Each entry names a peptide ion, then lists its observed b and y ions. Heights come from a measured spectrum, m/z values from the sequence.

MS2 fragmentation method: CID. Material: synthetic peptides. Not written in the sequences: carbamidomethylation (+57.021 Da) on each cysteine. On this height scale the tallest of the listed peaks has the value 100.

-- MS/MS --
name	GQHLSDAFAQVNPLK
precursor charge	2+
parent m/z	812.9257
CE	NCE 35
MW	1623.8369
# M/Z;int;label
260.197;1;y2
323.146;13;b3
357.250;12;y3
436.230;15;b4
471.293;15;y4
523.262;6;b5
570.361;9;y5
638.289;12;b6
683.331;1;b13++
698.420;11;y6
709.326;14;b7
720.386;100;y13++
739.873;3;b14++
769.457;26;y7
784.415;2;y14++
856.395;16;b8
916.525;23;y8
927.432;12;b9
987.562;27;y9
1055.490;10;b10
1102.589;23;y10
1154.559;22;b11
1189.621;82;y11
1268.602;21;b12
1302.705;28;y12
1439.764;4;y13
1478.739;3;b14

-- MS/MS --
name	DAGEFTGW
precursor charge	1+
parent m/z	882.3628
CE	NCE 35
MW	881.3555
# M/Z;int;label
262.119;4;y2
363.166;10;y3
373.135;12;b4
510.235;43;y4
520.204;57;b5
621.251;100;b6
639.277;5;y5
678.273;100;b7
696.299;25;y6
767.336;5;y7

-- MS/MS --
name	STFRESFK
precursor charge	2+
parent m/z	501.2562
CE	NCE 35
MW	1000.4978
# M/Z;int;label
147.113;7;y1
189.087;4;b2
294.181;9;y2
354.669;1;b6++
381.213;21;y3
407.216;15;y6++
428.203;2;b7++
457.740;9;y7++
492.257;100;b4
510.256;4;y4
621.299;22;b5
666.357;5;y5
708.331;22;b6
813.425;16;y6
855.400;69;b7

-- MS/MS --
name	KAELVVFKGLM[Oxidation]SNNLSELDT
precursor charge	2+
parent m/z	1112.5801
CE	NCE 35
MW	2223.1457
# M/Z;int;label
442.266;3;b4
541.334;13;b5
564.251;1;y5
640.403;20;b6
660.373;1;b12++
677.335;1;y6
774.416;3;b14++
787.471;18;b7
791.378;2;y7
792.882;2;y14++
830.958;13;b15++
842.417;3;y15++
874.474;11;b16++
905.421;2;y8
915.566;17;b8
938.995;25;b17++
972.588;5;b9
992.453;4;y9
995.538;43;b18++
1013.014;5;y18++
1048.533;2;y19++
1053.051;100;b19++
1085.672;17;b10
1139.489;4;y10
1232.707;13;b11
1252.573;1;y11
1309.594;7;y12
1319.739;5;b12
1433.782;5;b13
1437.689;8;y13
1547.825;5;b14
1584.757;11;y14
1660.909;6;b15
1683.826;8;y15
1747.941;1;b16
1782.894;2;y16
1895.978;1;y17